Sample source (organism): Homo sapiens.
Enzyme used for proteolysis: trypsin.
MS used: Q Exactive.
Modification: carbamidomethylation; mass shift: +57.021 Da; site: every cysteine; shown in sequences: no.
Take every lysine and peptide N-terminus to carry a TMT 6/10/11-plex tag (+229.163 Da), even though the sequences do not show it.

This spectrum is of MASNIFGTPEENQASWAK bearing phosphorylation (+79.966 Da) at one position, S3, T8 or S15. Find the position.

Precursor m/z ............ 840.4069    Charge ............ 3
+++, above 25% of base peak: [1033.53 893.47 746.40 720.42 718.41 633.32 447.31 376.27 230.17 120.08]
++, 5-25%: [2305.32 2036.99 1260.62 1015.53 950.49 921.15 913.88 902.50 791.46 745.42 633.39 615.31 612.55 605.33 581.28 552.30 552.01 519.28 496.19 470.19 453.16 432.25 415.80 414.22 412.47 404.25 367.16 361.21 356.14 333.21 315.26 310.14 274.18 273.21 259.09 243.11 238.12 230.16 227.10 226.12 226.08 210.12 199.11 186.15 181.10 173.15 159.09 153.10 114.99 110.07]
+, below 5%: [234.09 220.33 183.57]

MASNIFGT[+79.9663]PEENQASWAK, modified at T8. T8, not S3, is consistent with b4 at 633.32, b5 at 746.40 and b6 at 893.47. y4 at 720.42 and y5 at 791.46: consistent with T8, not with S15.

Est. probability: 0.99
Assigned peaks:
* 376.27 = y1
* 447.31 = y2
* 633.39 = y3
* 720.42 = y4
* 791.46 = y5
* 361.21 = b1
* 432.25 = b2
* 519.28 = b3
* 633.32 = b4
* 746.40 = b5
* 893.47 = b6
* 950.49 = b7
* 902.50 = y6-NH3
* 615.31 = b4-H2O
* 1033.53 = b8-H3PO4
* 333.21 = a1
* 404.25 = a2
* 605.33 = a4
* 718.41 = a5
* 199.11 = internal PE-CO
* 227.10 = internal PE
* 243.11 = internal NQ
* 259.09 = internal EE
* 356.14 = internal PEE
* 470.19 = internal PEEN
* 120.08 = F immonium
* 159.09 = W immonium
* 230.17 = cleaved tag